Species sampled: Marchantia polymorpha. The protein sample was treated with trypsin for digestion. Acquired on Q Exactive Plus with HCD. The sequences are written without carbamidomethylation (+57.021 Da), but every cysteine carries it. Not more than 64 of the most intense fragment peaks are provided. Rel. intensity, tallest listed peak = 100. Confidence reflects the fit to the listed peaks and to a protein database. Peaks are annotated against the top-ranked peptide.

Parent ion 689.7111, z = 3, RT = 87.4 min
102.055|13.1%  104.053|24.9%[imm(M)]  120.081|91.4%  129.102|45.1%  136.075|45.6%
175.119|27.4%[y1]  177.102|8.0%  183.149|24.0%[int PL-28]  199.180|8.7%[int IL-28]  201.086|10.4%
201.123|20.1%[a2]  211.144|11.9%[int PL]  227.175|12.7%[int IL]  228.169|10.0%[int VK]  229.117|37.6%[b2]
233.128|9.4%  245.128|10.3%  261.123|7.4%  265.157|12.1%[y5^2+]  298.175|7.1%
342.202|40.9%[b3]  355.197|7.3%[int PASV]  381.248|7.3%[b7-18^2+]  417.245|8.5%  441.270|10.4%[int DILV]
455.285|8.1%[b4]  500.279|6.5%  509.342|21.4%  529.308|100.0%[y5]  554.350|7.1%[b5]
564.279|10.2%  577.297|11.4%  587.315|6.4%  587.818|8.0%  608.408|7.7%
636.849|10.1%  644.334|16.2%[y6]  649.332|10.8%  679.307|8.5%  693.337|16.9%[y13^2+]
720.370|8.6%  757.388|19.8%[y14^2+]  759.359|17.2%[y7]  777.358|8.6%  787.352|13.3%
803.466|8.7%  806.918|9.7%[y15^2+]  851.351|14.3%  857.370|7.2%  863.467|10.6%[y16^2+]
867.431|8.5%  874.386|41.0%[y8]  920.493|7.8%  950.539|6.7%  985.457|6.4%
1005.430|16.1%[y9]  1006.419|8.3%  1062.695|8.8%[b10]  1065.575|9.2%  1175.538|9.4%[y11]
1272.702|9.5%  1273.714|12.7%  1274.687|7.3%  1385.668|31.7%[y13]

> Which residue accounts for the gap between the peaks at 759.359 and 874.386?
Gap of 115.027 observed, consistent with residue mass 115.027 for aspartate (D).

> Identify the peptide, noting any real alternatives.
IDILVKPLGLMDDDPASVR, probability 99%

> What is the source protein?
Uncharacterized protein (AXG93_2396s1010, A0A176VD77), residues 981 to 999 (other genes whose proteins hold it: 1).

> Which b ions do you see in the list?
b2, b3, b4, b5 and b10.

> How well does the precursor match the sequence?
Compared with the calculated m/z (689.7100), the error amounts to +1.6 ppm.

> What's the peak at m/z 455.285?
m/z 455.285 = b4; the first 4 residues (IDIL), charge 1+.